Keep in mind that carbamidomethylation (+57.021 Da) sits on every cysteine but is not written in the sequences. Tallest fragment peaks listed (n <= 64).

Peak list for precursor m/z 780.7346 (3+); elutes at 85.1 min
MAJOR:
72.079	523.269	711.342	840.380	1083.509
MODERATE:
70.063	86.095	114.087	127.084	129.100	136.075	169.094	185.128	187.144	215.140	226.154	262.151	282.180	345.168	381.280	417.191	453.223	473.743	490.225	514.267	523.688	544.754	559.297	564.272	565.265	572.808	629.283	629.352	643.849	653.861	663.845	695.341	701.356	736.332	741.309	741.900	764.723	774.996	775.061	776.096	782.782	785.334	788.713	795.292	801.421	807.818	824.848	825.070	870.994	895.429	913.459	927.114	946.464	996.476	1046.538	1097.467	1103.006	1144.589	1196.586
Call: YREEGTPLVVLSGVEFGTGSSR
Probability correct: 99%
Lower-ranked matches: none
Modifications: none | Chemical formula: C102H162N28O35 | Monoisotopic mass: 2339.1757 Da | Mass error: +2.7 ppm | Explained intensity: 56% | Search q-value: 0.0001 | Taxon: Haloferax mediterranei
Fragment assignments: 262.151: y2, 564.272: y6, 711.342: y7, 840.380: y8, 996.476: y10, 1083.509: y11, 1196.586: y12, 736.332: b6, 417.191: b7^2, 946.464: b8, 473.743: b8^2, 523.269: b9^2, 1144.589: b10, 572.808: b10^2, 629.352: b11^2, 490.225: y5-17, 514.267: b9-18^2, 663.845: b12-18^2, 741.900: b14-18^2, 775.061: p-17^3, 70.063: Imm-P, 72.079: Imm-V, 86.095: Imm-L/I, 136.075: Imm-Y

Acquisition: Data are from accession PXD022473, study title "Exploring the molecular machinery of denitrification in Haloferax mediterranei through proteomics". Species: Haloferax mediterranei ATCC 33500. Sample conditions: strain: R-4 (ATCC 33500); material: membrane fraction (detergent micelles); genotype: wild type; treatment: anaerobic with 50 mM nitrate (denitrifying); time: 6 days anaerobic incubation; medium: 20% salt water with 0.5% yeast extract; extract: Triton X-100 solubilised membrane proteins; method: reversed-phase peptide LC, positive ESI QTOF, Auto MS/MS. Proteins were proteolysed with trypsin. Fragmented using CID.